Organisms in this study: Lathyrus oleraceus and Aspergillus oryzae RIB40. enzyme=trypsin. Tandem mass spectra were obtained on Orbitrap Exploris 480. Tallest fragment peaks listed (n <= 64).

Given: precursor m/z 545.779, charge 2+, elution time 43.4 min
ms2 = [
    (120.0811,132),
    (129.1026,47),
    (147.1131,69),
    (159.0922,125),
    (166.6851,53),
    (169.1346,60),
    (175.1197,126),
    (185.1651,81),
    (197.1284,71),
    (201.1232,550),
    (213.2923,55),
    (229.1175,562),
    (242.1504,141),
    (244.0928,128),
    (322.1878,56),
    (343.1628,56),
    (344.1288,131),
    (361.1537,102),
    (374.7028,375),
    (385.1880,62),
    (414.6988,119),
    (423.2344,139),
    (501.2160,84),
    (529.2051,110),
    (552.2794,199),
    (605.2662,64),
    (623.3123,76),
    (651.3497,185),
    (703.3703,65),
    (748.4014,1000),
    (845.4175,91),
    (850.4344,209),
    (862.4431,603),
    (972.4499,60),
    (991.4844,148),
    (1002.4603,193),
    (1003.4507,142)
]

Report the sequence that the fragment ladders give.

For the precursor at m/z 545.779 in charge state 2+, the neutral mass is 1089.543 Da.

y ladder from the C-terminus, baseline water + proton = 19.018:
y1 175.1197: +156.1019 = R
y2 322.1878: +147.0681 = F
y3 423.2344: +101.0466 = T
y4 552.2794: +129.0450 = E
y5 651.3497: +99.0703 = V
y6 748.4014: +97.0517 = P
y7 862.4431: +114.0417 = N
y8 991.4844: +129.0413 = E
MH+ - last y ion: 99.07 = V

Reading the b ions from the N-terminus, with a proton (1.007) as the start:
b2 229.1175: +228.1102 = a gap (could be D + L/I, or E + V, or M + P, in either order)
b3 343.1628: +114.0453 = N

Spectrum assigned to VENPVETFR (calc. 1089.545 Da).

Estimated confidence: 0.99
Fragment ions: [(748.4014, "y6"), (862.4431, "y7"), (229.1175, "b2"), (201.1232, "a2"), (374.7028, "y6^2"), (552.2794, "y4"), (651.3497, "y5"), (991.4844, "y8"), (423.2344, "y3"), (120.0811, "F immonium"), (244.0928, "internal EN"), (175.1197, "y1"), (845.4175, "y7-NH3"), (197.1284, "internal PV"), (169.1346, "internal PV-CO"), (343.1628, "b3"), (322.1878, "y2")]